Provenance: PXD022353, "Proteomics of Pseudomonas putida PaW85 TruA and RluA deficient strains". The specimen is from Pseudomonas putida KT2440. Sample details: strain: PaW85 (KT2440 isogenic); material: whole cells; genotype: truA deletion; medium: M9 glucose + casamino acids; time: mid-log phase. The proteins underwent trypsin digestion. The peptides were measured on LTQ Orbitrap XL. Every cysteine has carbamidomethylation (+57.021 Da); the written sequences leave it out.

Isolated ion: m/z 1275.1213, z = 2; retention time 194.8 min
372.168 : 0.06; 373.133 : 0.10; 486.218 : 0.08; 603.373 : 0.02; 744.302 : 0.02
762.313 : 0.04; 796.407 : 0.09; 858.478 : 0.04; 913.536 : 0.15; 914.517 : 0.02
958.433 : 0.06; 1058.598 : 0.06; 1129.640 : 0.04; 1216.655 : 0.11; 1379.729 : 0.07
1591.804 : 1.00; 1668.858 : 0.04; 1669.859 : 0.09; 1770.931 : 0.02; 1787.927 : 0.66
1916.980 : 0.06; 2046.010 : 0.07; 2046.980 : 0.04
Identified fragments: 373.133 is b4-H2O+ | 486.218 is b5-H2O+ | 744.302 is b7-H2O+ | 762.313 is b7+ | 796.407 is y15++ | 858.478 is y8+ | 958.433 is b9+ | 1058.598 is y10+ | 1129.640 is y11+ | 1216.655 is y12+ | 1379.729 is y13+ | 1591.804 is y15+ | 1787.927 is y17+ | 1916.980 is y18+ | 2046.010 is y19+
Peptide: DSTSIEEPVPDYSASLNASLQGLR
Est. probability: 90%
Calculated monoisotopic mass: 2548.2293 Da | Intensity explained: 85% | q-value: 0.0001 | Species: Pseudomonas putida | Order not fixed by the main ion series: D1-I5, P8-V9, P10-D11, S15-L16, N17-R24